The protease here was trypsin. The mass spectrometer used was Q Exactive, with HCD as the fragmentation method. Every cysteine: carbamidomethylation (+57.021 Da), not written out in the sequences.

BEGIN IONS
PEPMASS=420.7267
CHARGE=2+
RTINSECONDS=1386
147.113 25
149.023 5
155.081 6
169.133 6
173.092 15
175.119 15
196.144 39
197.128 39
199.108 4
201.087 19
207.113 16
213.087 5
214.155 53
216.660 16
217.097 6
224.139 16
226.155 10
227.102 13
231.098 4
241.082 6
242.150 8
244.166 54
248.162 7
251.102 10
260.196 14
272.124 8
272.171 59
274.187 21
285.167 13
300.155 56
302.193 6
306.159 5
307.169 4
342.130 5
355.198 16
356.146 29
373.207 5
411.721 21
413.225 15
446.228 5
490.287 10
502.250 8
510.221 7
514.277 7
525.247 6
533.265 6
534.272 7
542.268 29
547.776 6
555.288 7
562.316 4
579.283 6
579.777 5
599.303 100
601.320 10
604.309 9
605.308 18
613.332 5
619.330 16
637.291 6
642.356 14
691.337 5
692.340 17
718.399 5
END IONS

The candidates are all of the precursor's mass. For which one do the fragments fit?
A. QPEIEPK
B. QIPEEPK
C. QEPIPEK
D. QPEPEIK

B
Per candidate, the matched b and y ions number 3 for A, 7 for B, 2 for C and 2 for D.

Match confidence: secure, 98%
Peak assignments:
147.113 y(1)
214.155 a(2)
224.139 b(2)-18
226.155 y(2)-18
242.150 b(2)
244.166 y(2)
300.155 y(5)^2
355.198 y(3)-18
356.146 PEE internal
373.207 y(3)
411.721 precursor-18^2
502.250 y(4)
579.283 b(5)-18
599.303 y(5)